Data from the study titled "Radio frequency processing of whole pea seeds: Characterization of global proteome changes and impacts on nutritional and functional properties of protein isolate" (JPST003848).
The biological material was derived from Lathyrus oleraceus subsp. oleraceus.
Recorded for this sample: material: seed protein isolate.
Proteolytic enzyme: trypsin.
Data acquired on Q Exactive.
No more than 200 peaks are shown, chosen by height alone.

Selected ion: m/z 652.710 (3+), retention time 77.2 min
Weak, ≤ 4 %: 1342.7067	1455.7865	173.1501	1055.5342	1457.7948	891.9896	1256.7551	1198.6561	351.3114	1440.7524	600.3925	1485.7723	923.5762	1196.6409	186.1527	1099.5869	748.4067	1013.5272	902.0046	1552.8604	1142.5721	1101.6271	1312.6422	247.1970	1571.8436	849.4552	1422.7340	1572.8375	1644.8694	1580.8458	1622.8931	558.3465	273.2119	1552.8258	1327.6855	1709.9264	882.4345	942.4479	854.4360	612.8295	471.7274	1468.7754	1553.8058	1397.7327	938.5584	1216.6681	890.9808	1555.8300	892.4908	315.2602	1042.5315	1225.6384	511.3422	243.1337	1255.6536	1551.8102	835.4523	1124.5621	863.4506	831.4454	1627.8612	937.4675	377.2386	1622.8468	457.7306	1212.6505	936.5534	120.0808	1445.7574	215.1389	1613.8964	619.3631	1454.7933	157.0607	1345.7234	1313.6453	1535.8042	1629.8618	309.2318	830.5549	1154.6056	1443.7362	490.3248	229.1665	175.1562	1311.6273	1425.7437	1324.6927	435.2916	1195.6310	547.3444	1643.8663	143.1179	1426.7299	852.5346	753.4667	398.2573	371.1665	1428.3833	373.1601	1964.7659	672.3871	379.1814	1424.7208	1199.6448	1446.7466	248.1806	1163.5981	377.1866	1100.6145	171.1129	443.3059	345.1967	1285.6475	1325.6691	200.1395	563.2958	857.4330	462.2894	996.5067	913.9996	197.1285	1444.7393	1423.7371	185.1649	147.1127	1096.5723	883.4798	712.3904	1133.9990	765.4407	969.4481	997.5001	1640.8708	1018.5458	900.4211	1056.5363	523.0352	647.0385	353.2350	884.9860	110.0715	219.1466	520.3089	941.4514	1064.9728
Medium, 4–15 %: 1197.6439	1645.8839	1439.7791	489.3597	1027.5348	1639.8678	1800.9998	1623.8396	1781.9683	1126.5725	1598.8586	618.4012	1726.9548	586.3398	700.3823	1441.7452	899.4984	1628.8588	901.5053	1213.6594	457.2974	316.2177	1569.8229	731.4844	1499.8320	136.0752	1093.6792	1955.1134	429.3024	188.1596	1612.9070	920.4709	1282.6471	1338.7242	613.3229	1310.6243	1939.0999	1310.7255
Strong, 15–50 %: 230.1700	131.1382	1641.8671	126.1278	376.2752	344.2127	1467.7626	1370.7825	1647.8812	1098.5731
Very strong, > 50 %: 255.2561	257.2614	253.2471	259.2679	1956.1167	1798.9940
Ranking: unknown
Measured neutral mass: 1955.108 Da